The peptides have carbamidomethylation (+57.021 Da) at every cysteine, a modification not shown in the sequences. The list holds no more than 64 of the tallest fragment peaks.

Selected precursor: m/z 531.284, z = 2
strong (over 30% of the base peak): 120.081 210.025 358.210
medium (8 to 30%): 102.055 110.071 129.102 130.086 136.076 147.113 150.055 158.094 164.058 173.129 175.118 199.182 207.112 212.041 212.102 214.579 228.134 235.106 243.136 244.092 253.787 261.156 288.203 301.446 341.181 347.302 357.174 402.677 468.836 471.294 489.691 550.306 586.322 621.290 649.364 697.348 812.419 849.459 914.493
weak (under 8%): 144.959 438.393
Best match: FSLQDLPNK
How sure: confident
PTMs: none | Molecular formula: C48H76N12O15 | Calculated mass: 1060.5553 Da | Intensity explained: 49% | Bond coverage: 7 of 8 | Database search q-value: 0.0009 | Order taken from the database: L3-Q4
Peak labels:
147.113  y1
261.156  y2
358.210  y3
471.294  y4
586.322  y5
914.493  y8
235.106  b2
129.102  y1-H2O
130.086  y1-NH3
341.181  y3-NH3
697.348  y6-NH3
207.112  a2
212.102  int. PN
244.092  int. QD
357.174  int. LQD
120.081  Imm-F

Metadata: Species sampled: Sus scrofa domesticus. Digest: trypsin. The mass spectrometer used was Q Exactive HF, with HCD as the fragmentation method.